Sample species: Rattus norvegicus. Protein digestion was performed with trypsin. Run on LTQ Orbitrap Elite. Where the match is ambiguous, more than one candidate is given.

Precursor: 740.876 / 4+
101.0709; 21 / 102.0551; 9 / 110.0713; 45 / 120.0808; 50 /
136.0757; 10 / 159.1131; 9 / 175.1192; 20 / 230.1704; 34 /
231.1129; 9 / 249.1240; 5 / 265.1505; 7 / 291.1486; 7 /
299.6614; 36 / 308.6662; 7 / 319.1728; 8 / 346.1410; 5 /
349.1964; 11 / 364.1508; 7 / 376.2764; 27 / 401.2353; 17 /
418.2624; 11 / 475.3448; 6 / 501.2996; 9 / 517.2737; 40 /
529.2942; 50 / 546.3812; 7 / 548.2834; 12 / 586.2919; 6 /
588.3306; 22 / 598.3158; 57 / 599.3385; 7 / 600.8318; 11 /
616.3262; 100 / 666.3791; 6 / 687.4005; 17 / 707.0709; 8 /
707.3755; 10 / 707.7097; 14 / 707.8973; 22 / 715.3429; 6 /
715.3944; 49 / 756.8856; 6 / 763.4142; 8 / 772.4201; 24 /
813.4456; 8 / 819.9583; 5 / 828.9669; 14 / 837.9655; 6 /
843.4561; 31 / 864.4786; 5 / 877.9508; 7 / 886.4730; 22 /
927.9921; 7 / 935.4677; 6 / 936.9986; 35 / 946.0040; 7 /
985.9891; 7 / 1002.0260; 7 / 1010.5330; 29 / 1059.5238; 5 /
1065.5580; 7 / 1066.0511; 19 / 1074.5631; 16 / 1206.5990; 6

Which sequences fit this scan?
(+229.16)-GGGQSVQFTDIETLK(+229.16)QES(+79.97)PTGSR [secure]

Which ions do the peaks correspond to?
101.0709 -> immonium Q, 102.0551 -> immonium E, 120.0808 -> immonium F, 175.1192 -> y1, 230.1704 -> tag ion, 231.1129 -> internal FT-H2O, 249.1240 -> internal FT, 319.1728 -> y3, 346.1410 -> internal FTD-H2O, 364.1508 -> internal FTD, 401.2353 -> b3, 501.2996 -> a4, 517.2737 -> y5, 529.2942 -> b4, 586.2919 -> y6-H3PO4, 588.3306 -> a5, 598.3158 -> b5-H2O, 600.8318 -> y9-H3PO4++, 616.3262 -> b5, 687.4005 -> a6, 707.8973 -> y11-H3PO4++, 715.3429 -> y7-H3PO4, 715.3944 -> b6, 756.8856 -> y11++, 772.4201 -> y12-H3PO4++, 828.9669 -> y13-H3PO4++, 843.4561 -> b7, 877.9508 -> y13++, 886.4730 -> y14-H3PO4++, 935.4677 -> y14++, 936.9986 -> y15-H3PO4++, 985.9891 -> y15++, 1010.5330 -> y16-H3PO4++, 1059.5238 -> y16++, 1206.5990 -> b10

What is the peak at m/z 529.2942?
Identity of m/z 529.2942: b4 - the first 4 residues (GGGQ), charge 1+.

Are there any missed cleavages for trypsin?
Cleavage did not occur after K15; the total is 1.

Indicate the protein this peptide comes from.
Kinesin family member 23 (Kif23, A0A8I6GJ20), residues 932 to 954.

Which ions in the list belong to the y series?
y1, y3, y5, y11, y13, y14, y15 and y16.